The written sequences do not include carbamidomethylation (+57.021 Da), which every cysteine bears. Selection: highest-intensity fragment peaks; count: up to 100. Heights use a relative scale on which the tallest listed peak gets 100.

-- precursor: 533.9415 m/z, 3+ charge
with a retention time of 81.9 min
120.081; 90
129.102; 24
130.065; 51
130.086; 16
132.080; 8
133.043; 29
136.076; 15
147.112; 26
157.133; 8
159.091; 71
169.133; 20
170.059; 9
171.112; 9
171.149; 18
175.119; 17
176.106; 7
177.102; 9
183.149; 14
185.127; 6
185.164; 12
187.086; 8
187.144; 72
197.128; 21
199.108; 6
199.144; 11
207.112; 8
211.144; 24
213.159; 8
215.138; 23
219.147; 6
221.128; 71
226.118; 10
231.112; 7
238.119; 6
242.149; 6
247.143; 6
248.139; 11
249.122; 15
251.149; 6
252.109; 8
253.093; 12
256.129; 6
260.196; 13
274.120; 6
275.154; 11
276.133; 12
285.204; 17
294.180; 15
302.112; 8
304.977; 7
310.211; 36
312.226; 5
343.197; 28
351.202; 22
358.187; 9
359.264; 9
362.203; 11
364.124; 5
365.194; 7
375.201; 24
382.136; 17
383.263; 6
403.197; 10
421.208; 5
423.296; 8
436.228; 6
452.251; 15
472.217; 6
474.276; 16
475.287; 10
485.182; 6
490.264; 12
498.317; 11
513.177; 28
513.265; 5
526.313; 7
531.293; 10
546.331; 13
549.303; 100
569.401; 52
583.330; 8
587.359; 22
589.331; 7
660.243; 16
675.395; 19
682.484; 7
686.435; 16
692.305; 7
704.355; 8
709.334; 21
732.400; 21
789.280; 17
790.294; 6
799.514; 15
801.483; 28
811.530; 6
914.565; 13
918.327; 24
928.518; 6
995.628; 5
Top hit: HDEMFEEIPLVIK [99%]
PTMs: none
Molecular formula: C73H114N16O22S
Precursor error: +0.8 ppm
Backbone bonds with an ion: 10 of 12
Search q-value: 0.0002
Measured neutral mass: 1598.803 Da
Residues the ladder does not order: H1-D2, P9-L10
What each peak is: 147.112 is y1+; 260.196 is y2+; 359.264 is y3+; 569.401 is y5+; 285.204 is y5++; 682.484 is y6+; 811.530 is y7+; 253.093 is b2+; 382.136 is b3+; 513.177 is b4+; 660.243 is b5+; 789.280 is b6+; 918.327 is b7+; 129.102 is y1-H2O+; 130.086 is y1-NH3+; 364.124 is b3-H2O+; 485.182 is a4+; 310.211 is int(PLV); 423.296 is int(IPLV); 120.081 is immonium F
Likely also present: TIQFVDWCPTGFK, charge 3, m/z 533.59; its peaks: 215.138 is b2+; 294.180 is y2+; 343.197 is b3+; 351.202 is y3+; 452.251 is y4+; 490.264 is b4+; 549.303 is y5+; 589.331 is b5+; 704.355 is b6+; 709.334 is y6+

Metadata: Proteolytic enzyme: trypsin. Acquired on Q Exactive HF-X with HCD.